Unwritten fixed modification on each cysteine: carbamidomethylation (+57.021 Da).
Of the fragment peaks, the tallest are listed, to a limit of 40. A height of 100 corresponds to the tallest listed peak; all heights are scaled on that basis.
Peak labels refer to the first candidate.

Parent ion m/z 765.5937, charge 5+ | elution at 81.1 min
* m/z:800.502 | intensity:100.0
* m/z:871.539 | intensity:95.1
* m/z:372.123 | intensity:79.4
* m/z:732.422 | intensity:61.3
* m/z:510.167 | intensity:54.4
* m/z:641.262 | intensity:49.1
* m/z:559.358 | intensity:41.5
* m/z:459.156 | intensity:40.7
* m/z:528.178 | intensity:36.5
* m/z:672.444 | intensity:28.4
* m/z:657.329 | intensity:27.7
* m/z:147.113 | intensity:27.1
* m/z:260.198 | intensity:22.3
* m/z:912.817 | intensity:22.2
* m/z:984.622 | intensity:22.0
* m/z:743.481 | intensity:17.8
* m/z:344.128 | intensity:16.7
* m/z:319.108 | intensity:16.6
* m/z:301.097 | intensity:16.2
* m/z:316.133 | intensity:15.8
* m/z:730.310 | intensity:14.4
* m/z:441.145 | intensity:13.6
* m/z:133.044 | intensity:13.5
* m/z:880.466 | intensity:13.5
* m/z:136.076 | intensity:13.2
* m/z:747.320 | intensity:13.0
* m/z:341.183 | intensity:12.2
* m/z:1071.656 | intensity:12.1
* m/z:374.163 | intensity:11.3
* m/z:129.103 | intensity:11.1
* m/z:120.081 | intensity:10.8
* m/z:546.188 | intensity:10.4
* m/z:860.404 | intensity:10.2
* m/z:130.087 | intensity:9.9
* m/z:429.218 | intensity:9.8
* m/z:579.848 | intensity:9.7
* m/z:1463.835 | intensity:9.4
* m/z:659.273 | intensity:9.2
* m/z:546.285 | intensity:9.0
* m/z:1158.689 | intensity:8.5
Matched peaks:
y1 +K	147.113
y2 +L	260.198
y13	1463.835
y13 2+	732.422
y25 3+	880.466
y26 3+ +P	912.817
b3 +ASC	319.108
b7	747.320
b8 +L	860.404
y1-H2O	129.103
y1-NH3	130.087
b3-H2O	301.097
internal-PAM[Oxidation]	316.133
internal-LPAM[Oxidation]	429.218
internal-PAM[Oxidation]LLD	657.329
immonium C(cam)	133.044
Putative IDs:
1. ASCLPAM[Oxidation]LLDPPPGSHVIDACAAPGNK[GG]TSHLAALLK: 60%
2. other: 40%

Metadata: Material from Homo sapiens was analysed. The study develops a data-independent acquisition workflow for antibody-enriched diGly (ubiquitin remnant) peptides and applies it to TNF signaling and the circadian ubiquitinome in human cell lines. Conditions of this sample: strain: U2OS; material: cells; treatment: MG132 (proteasome inhibitor); dose: 10 µM; time: 4 h; medium: DMEM with 10% fetal bovine serum; extract: diGly (K-ε-GG) antibody enrichment; fraction: pool P1. Peptides were generated by digestion with trypsin. Fragmentation was carried out by HCD, with Q Exactive as the instrument.